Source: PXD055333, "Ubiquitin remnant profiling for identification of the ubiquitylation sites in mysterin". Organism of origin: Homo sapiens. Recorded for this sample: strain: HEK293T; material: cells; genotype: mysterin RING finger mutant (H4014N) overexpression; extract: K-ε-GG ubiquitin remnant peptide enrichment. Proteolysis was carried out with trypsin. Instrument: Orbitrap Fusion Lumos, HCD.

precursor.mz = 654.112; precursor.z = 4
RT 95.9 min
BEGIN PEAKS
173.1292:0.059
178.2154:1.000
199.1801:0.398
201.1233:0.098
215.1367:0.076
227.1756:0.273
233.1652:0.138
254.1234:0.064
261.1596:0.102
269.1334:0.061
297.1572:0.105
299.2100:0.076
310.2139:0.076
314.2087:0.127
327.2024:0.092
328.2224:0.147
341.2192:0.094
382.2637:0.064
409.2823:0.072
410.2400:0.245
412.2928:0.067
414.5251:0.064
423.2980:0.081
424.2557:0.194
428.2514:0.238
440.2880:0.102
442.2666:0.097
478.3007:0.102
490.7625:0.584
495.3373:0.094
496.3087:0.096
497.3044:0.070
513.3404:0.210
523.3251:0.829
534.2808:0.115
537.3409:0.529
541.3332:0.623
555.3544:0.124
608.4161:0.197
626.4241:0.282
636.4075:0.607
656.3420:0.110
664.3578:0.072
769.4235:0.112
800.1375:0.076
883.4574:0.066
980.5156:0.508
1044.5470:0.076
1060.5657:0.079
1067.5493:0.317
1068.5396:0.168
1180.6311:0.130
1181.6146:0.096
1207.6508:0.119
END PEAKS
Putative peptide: LLSLVK[+114.0429]EEFLFLSPNLDSHGLK
Reliability: very likely
Modified residues: a diglycine remnant of ubiquitin on K6; Chemical formula: C121H193N29O35; Calculated monoisotopic mass: 2612.4214 Da; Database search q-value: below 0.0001; Protein: Uncharacterized protein C3orf38 (C3orf38, Q5JPI3); Measured neutral mass: 2612.419 Da
Annotated peaks: 199.18 a2, 227.18 b2, 299.21 y3-H2O, 314.21 b3, 409.28 b4-H2O, 490.76 y9++, 534.28 y10++, 656.34 y6, 664.36 y12++, 769.42 y7, 883.46 y8, 980.52 y9, 1044.55 y17++, 1067.55 y10, 1180.63 y11